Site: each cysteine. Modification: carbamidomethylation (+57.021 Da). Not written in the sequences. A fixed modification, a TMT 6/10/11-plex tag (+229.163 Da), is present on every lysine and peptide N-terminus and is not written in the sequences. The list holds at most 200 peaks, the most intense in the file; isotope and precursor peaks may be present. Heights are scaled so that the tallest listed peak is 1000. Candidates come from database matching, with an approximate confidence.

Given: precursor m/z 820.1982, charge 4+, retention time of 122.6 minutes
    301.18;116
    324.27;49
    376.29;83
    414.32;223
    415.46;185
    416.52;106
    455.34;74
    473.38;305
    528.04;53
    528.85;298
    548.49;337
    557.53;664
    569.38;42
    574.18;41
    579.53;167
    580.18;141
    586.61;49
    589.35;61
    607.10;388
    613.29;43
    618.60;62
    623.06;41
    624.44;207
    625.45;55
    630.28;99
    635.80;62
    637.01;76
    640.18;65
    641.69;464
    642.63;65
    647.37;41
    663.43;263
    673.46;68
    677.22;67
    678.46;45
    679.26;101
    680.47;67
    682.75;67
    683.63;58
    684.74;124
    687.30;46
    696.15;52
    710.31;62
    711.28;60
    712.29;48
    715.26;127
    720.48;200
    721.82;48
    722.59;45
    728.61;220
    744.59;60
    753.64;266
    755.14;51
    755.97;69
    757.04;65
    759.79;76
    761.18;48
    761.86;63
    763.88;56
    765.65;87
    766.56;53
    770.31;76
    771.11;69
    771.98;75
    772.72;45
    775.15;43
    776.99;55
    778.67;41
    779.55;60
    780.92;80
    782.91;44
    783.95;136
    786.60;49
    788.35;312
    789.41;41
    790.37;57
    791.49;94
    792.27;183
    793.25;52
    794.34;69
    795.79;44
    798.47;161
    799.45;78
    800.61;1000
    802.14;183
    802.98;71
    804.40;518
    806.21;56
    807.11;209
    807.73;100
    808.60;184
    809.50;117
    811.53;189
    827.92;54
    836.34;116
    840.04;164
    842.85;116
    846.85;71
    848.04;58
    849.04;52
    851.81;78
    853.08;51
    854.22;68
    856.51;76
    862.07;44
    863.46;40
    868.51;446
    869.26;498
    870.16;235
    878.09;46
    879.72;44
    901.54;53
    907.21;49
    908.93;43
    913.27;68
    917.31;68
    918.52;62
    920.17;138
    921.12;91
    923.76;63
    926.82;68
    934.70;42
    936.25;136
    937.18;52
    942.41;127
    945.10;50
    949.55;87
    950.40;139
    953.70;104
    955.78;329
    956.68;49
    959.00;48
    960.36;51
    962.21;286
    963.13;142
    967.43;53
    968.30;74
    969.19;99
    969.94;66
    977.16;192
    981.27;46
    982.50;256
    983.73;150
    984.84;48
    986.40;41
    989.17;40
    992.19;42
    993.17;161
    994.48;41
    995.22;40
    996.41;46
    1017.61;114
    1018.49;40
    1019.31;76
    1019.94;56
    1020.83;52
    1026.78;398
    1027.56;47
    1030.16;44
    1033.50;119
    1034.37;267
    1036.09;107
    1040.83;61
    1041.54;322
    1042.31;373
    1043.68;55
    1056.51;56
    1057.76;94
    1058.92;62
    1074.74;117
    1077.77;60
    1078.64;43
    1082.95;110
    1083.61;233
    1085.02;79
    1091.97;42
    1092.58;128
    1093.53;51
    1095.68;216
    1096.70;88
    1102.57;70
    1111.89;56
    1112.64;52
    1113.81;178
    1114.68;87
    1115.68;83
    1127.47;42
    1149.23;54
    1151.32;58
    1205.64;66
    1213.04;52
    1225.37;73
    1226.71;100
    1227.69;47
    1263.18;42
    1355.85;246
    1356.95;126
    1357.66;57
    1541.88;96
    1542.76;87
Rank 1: ALPLEDNLMEWHCNLVGPEKPK (firm, 99%)
Modifications: only the fixed ones; Calculated mass: 3276.7608 Da; Error: +0.9 ppm; Share of listed intensity explained: 41%; Backbone bonds with an ion: 18 of 21; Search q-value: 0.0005; Protein match: Ubiquitinconjugating enzyme subfamily protein (PAPYR_6789, A0ABQ8UK41); Residues: 41-62; Organism: Paratrimastix pyriformis; Precursor neutral mass: 3276.764 Da; Order not fixed by the main ion series: P3-L4, P18-K20
Identified fragments: 376.29: y1 +K | 473.38: y2 +P | 528.85: y5++ +PEK | 1113.81: y6 +G | 557.53: y6++ | 607.10: y7++ +V | 663.43: y8++ +L | 720.48: y9++ +N | 800.61: y10++ +C | 869.26: y11++ +H | 962.21: y12++ +W | 641.69: y12+++ | 1026.78: y13++ +E | 1092.58: y14++ +M | 804.40: y16+++ +NL | 955.78: y20+++ | 301.18: b1 +A | 414.32: b2 +L | 624.44: b4 +PL | 753.64: b5 +E | 868.51: b6 +D | 982.50: b7 +N | 1095.68: b8 +L | 548.49: b8++ | 1226.71: b9 +M | 1355.85: b10 +E | 1541.88: b11 +W | 840.04: b12++ +H | 920.17: b13++ +C | 977.16: b14++ +N | 1033.50: b15++ +L | 625.45: b4 isotope | 1114.68: y6 isotope | 1227.69: b9 isotope | 1356.95: b10 isotope | 1542.76: b11 isotope

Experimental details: Taxonomy: Paratrimastix pyriformis. Conditions of this sample: material: cells; tmt channels: differential centrifugation subcellular fractions (LOPIT). Proteins were digested with trypsin. Tandem mass spectra were obtained on Orbitrap Fusion by means of CID fragmentation. Low-resolution MS/MS; allow 0.5 m/z on fragment masses.